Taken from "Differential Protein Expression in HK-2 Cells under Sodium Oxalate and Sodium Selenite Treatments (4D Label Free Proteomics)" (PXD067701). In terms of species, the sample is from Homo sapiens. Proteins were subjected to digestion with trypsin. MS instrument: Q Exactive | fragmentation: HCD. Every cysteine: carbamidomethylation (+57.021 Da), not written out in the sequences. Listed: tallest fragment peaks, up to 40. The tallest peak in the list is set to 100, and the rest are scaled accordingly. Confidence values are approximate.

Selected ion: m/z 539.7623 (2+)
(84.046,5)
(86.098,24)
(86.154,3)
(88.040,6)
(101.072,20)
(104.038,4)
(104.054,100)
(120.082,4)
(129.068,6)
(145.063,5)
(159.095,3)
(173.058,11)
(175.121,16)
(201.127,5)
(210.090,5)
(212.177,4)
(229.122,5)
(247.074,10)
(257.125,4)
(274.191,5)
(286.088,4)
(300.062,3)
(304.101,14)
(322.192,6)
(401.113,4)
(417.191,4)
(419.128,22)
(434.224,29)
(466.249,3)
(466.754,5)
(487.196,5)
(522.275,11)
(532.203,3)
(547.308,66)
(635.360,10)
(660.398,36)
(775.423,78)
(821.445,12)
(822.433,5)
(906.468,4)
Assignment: DGMDILCVR
Estimated confidence: 0.99
Modifications: only the fixed ones
Calculated mass: 1077.4947 Da
Precursor error: +14.2 ppm
Explained intensity: 77%
Bond coverage: 7 of 8
From protein: Pyruvate dehydrogenase E1 component subunit alpha, somatic form, mitochondrial (PDHA1, P08559)
Protein positions: 255-263
Organism: Homo sapiens
Peptide ends: one end was not made by the enzyme
Order not fixed by the main ion series: D1-G2
Interpreted peaks: immonium L/I 86.10, a1 88.04, immonium M 104.05, a2 145.06, b2 173.06, y1 175.12, DI-CO internal 201.13, DI internal 229.12, y2 274.19, b3-H2O 286.09, b3 304.10, y5-NH3^2+ 322.19, b4-H2O 401.11, b4 419.13, y3 434.22, y4 547.31, y5 660.40, y6 775.42, y7 906.47